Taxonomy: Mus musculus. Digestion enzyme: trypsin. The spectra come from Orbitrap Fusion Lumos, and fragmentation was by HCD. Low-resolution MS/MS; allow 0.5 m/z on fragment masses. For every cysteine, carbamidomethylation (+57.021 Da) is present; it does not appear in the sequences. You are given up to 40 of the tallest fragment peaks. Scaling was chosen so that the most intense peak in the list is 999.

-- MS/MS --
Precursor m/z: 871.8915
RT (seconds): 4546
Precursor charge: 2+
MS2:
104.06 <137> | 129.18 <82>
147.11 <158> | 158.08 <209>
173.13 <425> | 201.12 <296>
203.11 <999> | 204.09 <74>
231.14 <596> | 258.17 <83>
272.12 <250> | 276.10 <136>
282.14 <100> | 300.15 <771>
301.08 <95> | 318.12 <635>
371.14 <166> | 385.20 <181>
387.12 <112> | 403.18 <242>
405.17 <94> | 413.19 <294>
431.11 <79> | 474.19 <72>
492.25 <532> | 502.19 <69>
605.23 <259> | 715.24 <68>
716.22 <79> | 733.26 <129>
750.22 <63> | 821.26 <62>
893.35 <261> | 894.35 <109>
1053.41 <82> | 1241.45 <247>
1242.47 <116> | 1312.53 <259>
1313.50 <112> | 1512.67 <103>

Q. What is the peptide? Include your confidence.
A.
1. MVSIASTCCQLSEEK	99%

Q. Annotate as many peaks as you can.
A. 147.11 = y1 | 203.11 = a2 | 231.14 = b2 | 258.17 = y2-H2O | 276.10 = y2 | 300.15 = b3-H2O | 318.12 = b3 | 387.12 = y3-H2O | 403.18 = a4 | 405.17 = y3 | 413.19 = b4-H2O | 431.11 = b4 | 492.25 = y4 | 502.19 = b5 | 605.23 = y5 | 715.24 = y6-H2O | 716.22 = y6-NH3 | 733.26 = y6 | 893.35 = y7 | 894.35 = y7 13C | 1053.41 = y8 | 1241.45 = y10 | 1242.47 = y10 13C | 1312.53 = y11 | 1313.50 = y11 13C | 1512.67 = y13

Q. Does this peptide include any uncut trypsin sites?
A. No.

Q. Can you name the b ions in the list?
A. b2, b3, b4 and b5.